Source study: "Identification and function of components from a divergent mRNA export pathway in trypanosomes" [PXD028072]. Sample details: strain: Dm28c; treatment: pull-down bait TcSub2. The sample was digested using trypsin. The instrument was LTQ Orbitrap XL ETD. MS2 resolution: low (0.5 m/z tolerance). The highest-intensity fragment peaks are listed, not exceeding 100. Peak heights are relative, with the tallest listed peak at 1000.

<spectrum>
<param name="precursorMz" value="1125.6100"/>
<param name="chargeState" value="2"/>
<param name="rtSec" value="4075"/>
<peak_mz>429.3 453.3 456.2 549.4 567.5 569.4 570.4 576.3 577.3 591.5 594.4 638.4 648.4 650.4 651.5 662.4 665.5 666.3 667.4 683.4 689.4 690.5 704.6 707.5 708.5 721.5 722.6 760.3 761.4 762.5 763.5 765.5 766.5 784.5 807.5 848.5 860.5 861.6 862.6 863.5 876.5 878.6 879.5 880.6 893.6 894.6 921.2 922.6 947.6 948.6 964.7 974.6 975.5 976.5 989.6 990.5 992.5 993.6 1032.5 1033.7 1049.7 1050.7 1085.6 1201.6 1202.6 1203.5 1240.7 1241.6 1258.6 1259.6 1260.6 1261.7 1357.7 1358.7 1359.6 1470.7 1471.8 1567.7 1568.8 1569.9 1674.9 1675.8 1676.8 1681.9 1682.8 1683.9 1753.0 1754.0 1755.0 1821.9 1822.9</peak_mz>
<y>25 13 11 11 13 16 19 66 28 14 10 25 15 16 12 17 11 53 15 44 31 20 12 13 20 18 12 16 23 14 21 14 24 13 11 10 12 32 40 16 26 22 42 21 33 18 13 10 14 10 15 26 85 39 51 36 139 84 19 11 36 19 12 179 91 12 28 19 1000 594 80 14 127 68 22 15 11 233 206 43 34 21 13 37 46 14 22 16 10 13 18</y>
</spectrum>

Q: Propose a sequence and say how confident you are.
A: LIGDVANPLVGPDGATAIFGPQK
Certainty: high, 99%

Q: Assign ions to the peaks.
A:
- y4, 429.3
- y5 +F, 576.3
- y6 +I, 689.4
- y8 +TA, 861.6
- y10 +GA, 989.6
- y12 +PD, 1201.6
- y13 +G, 1258.6
- y14 +V, 1357.7
- y16 +PL, 1567.7
- y17 +N, 1681.9
- y18 +A, 1753.0
- b7, 683.4
- b9 +PL, 893.6
- b10 +V, 992.5
- b11 +G, 1049.7
- b18, 1674.9
- y13-H2O, 1240.7
- b7-NH3, 666.3
- b8-NH3, 763.5
- b9-NH3, 876.5
- b10-H2O, 974.6
- b10-NH3, 975.5
- y5 isotope, 577.3
- b7-NH3 isotope, 667.4
- b9 isotope, 894.6
- b10-NH3 isotope, 976.5
- y10 isotope, 990.5
- b10 isotope, 993.6
- b11 isotope, 1050.7
- y12 isotope, 1202.6
- y13 isotope, 1259.6
- y14 isotope, 1358.7
- y16 isotope, 1568.8
- b18 isotope, 1675.8
- y17 isotope, 1682.8
- y18 isotope, 1754.0

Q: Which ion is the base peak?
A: The signal at m/z 1258.6 corresponds to y13, namely the last 13 residues (GPDGATAIFGPQK), charge 1+.